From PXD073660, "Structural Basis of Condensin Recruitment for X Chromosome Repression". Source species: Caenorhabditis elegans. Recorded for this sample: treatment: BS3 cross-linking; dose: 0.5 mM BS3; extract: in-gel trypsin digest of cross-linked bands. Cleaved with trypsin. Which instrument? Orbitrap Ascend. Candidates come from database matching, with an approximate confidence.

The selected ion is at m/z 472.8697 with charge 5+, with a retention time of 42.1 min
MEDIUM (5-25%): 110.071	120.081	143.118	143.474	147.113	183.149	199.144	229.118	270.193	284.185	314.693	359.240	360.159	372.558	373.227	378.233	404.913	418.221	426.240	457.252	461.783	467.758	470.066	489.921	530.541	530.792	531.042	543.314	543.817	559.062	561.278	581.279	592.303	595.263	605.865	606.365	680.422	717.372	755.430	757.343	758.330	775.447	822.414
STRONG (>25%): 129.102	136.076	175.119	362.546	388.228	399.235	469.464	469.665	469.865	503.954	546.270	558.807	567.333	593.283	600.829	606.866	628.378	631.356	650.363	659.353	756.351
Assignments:
y1 +R 175.119
y3 +AL 359.240
y5 +AH 567.333
y6 +L 680.422
y8^2 +NK 461.783
y9^2 +Y 543.314
y9^3 362.546
y10^2 +D 600.829
y11^2 +V 650.363
y13^2 +PL 755.430
y13^3 503.954
b7^2 426.240
y2-H2O 270.193
parent-NH3^5 469.464
H immonium 110.071
Y immonium 136.076
parent-NH3^5 iso1 469.665
parent-NH3^5 iso2 469.865
parent-NH3^5 iso3 470.066
y9^2 iso1 543.817
Best candidate: KLSQEHKPLVDYNKLAHALR
P(correct): 0.90
Modifications: none
Calculated mass: 2359.3124 Da
Mass error: -0.1 ppm
Share of listed intensity explained: 41%
Cleavages seen: 9 of 19
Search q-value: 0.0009
Protein match: Zinc finger protein sdc-3 (sdc-3, P34706)
Species: Caenorhabditis elegans
Order taken from the database: K1-K7, P8-L9, N13-K14, A16-H17, A18-L19